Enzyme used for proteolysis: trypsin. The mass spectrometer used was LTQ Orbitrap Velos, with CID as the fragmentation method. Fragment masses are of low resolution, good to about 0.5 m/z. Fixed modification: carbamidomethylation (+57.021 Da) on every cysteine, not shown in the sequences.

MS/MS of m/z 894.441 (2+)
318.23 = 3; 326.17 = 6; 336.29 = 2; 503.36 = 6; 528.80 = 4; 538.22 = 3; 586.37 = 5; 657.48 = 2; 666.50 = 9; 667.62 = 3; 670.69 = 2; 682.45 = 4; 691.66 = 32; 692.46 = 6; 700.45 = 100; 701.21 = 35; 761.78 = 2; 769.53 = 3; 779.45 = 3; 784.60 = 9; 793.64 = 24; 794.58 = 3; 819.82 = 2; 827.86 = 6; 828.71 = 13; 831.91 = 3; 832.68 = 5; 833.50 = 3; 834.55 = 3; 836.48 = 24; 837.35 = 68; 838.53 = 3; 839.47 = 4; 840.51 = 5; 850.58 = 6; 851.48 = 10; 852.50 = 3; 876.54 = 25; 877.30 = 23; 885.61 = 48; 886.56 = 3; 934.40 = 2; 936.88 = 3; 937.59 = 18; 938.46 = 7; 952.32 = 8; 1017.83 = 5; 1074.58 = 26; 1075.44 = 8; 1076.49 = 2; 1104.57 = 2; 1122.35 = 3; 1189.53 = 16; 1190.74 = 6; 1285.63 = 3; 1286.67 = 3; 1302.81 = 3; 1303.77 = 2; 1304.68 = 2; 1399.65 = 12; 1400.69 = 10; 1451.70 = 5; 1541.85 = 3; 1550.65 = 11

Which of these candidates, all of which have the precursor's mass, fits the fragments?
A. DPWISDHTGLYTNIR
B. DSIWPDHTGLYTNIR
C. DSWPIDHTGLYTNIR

C fits best.

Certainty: 99%
Ion assignments:
mz,ion
503.36,y4
666.50,y5
667.62,y5 M+1
691.66,y12-H2O^2+
700.45,y12^2+
779.45,y6
784.60,y13-H2O^2+
793.64,y13^2+
836.48,y7
837.35,y14^2+
851.48,b7
852.50,b7 M+1
885.61,p-H2O^2+
934.40,b8-H2O
937.59,y8
938.46,y8 M+1
952.32,b8
1074.58,y9
1075.44,y9 M+1
1104.57,b10-H2O
1122.35,b10
1189.53,y10
1302.81,y11
1303.77,y11 M+1
1399.65,y12
1400.69,y12 M+1